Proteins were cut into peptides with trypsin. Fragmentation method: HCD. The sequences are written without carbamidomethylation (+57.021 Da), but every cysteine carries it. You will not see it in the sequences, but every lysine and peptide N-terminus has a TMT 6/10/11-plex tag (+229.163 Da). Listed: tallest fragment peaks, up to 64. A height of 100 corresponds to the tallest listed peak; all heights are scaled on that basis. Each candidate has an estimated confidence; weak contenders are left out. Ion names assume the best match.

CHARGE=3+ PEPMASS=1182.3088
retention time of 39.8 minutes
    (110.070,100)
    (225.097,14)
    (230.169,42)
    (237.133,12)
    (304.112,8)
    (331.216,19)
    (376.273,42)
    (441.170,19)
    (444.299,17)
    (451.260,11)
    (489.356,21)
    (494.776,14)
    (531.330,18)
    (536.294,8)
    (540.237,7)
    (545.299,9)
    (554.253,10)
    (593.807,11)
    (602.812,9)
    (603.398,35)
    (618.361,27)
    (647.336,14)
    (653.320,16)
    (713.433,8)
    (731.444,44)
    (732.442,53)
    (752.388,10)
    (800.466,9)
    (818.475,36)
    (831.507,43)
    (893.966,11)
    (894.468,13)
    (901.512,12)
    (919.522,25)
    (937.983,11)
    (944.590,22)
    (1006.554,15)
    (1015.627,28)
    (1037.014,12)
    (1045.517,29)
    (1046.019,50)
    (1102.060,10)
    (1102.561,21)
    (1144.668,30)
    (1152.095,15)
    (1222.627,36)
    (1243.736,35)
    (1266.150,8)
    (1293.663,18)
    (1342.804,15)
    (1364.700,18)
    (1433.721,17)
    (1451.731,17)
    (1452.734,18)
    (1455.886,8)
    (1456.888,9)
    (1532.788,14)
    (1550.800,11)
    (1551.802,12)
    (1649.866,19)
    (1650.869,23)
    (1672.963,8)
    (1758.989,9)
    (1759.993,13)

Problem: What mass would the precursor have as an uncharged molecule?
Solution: Applying (m/z − 1.00728) × 3 yields 3543.905 Da.

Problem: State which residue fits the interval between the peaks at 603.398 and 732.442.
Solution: The two peaks differ by 129.044; this matches glutamate (E), residue mass 129.043.

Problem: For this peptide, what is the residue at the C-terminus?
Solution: K, that is, lysine.

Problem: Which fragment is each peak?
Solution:
mz,ion
376.273,y1
489.356,y2
603.398,y3
732.442,y4
831.507,y5
944.590,y6
1015.627,y7
1144.668,y8
1243.736,y9
1342.804,y10
1455.886,y11
1758.989,y14
331.216,b1
444.299,b2
531.330,b3
618.361,b4
731.444,b5
818.475,b6
919.522,b7
1006.554,b8
1222.627,b10
1293.663,b11
1364.700,b12
1451.731,b13
1550.800,b14
1649.866,b15
893.966,b16(2+)
1045.517,b19(2+)
1102.060,b20(2+)
713.433,b5-18
800.466,b6-18
901.512,b7-18
1433.721,b13-18
1532.788,b14-18
225.097,internal HS
237.133,internal VH
304.112,internal STD
441.170,internal HSTD
110.070,imm. H
230.169,tag ion
894.468,b16(2+) M+1
1046.019,b19(2+) M+1
1102.561,b20(2+) M+1
1452.734,b13 M+1
1456.888,y11 M+1
1551.802,b14 M+1
1650.869,b15 M+1
1759.993,y14 M+1

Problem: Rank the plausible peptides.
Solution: TLSSLSTSTDAASVVHSTDLVVEAIVENLK
Probability correct: 99%
Close rivals: none in contention